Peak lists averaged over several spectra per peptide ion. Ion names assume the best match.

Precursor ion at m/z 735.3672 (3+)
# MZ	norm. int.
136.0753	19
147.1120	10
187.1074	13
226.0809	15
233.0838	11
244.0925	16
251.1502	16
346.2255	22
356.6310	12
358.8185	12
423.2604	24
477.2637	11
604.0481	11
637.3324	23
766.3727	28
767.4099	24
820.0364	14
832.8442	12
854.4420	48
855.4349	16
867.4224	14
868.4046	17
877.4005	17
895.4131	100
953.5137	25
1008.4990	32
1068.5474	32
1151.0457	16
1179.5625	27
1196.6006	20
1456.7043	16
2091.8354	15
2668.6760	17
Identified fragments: 147.1120 is y1 +K, 423.2604 is y3 +YL, 767.4099 is y6 +GTW, 854.4420 is y7 +S, 953.5137 is y8 +V, 477.2637 is y8++, 1068.5474 is y9 +D, 1196.6006 is y10 +Q, 251.1502 is b2 +HL, 637.3324 is b6, 766.3727 is b7 +E, 895.4131 is b8 +E, 1008.4990 is b9 +I, 1179.5625 is y10-NH3, 346.2255 is b3-H2O, 877.4005 is b8-H2O, 867.4224 is a8, 187.1074 is internal VS, 244.0925 is internal QD, 136.0753 is Y immonium, 855.4349 is y7 iso1
Candidates, best first:
* HLLASDEEIQDVSGTWYLK (very high, 99%)
Formula: C99H150N24O33
Theoretical neutral mass: 2203.0797 Da
Intensity explained: 76%
Cleavages seen: 11 of 18
Residues whose order the peaks leave open: H1-L2, L3-D6, G14-W16, Y17-L18

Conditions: The biological material was derived from Homo sapiens. Acquired with HCD fragmentation.